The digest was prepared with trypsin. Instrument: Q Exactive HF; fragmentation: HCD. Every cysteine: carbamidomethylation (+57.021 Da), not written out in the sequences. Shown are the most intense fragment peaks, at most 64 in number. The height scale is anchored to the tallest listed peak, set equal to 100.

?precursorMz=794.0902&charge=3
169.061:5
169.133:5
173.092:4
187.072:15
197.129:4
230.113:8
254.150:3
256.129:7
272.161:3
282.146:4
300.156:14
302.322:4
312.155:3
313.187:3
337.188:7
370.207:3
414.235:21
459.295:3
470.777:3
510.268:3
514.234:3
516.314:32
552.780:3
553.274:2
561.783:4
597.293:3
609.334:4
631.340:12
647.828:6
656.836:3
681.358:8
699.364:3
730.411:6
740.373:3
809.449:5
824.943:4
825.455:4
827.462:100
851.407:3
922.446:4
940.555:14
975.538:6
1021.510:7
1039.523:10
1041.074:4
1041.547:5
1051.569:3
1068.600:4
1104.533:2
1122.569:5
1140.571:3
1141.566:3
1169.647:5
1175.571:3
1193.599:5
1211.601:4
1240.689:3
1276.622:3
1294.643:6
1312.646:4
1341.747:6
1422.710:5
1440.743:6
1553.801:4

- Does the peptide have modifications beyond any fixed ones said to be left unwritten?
  No modifications to list.

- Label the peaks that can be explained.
  459.295 is y4; 516.314 is y5; 631.340 is y6; 730.411 is y7; 827.462 is y8; 414.235 is y8^2+; 940.555 is y9; 470.777 is y9^2+; 1068.600 is y10; 1169.647 is y11; 1240.689 is y12; 1341.747 is y13; 975.538 is y19^2+; 187.072 is b2; 300.156 is b3; 1039.523 is b10; 1140.571 is b11; 1211.601 is b12; 1312.646 is b13; 656.836 is b13^2+; 1553.801 is b15; 809.449 is y8-H2O; 1051.569 is y10-NH3; 169.061 is b2-H2O; 282.146 is b3-H2O; 514.234 is b5-H2O; 851.407 is b8-H2O; 922.446 is b9-H2O; 1021.510 is b10-H2O; 1122.569 is b11-H2O; 561.783 is b11-H2O^2+; 1193.599 is b12-H2O; 1294.643 is b13-H2O; 647.828 is b13-H2O^2+; 1422.710 is b14-H2O; 272.161 is a3; 169.133 is internal-PV-CO; 173.092 is internal-TA; 197.129 is internal-PV; 230.113 is internal-TQ; 312.155 is internal-PVD; 313.187 is internal-PSK; 370.207 is internal-GPSK; 1141.566 is b11 isotope

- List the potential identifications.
  EGLMTTVHAVTATQLPVDGPSKK - 0.99

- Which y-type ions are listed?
  y4, y5, y6, y7, y8, y9, y10, y11, y12, y13 and y19.

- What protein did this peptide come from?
  Glyceraldehyde-3-phosphate dehydrogenase (QR46_3453, A0A132NR14), residues 172 to 194.

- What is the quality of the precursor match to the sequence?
  Calculation gives m/z 794.0895, hence an error of +0.8 ppm.